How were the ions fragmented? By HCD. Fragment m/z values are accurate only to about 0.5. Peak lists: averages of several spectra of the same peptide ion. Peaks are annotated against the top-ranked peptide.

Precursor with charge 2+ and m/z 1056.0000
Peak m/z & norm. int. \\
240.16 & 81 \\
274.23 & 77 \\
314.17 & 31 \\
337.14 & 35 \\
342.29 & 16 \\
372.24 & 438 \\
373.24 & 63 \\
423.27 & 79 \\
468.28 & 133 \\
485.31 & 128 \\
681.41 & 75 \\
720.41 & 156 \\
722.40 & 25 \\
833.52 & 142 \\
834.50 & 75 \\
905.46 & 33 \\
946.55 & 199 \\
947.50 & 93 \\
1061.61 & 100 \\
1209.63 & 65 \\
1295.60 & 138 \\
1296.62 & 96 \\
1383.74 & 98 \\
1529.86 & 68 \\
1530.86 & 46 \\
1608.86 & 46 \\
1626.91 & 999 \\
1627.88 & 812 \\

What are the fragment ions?
m/z 1626.91: y(14)
m/z 1627.88: y(14) M+1
m/z 372.24: b(3)
m/z 946.55: y(8)
m/z 720.41: y(6)
m/z 833.52: y(7)
m/z 1295.60: y(11)
m/z 468.28: b(4)-NH3
m/z 485.31: b(4)
m/z 1061.61: y(9)
m/z 1296.62: y(11) M+1
m/z 947.50: y(8) M+1
m/z 240.16: b(2)-H2O
m/z 274.23: y(2)
m/z 834.50: y(7) M+1
m/z 1529.86: y(13)
m/z 373.24: b(3) M+1
m/z 1608.86: y(14)-H2O
m/z 1530.86: y(13) M+1

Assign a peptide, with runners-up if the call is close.
QENIPFSSFDILSDDEVR
Reliability: 0.99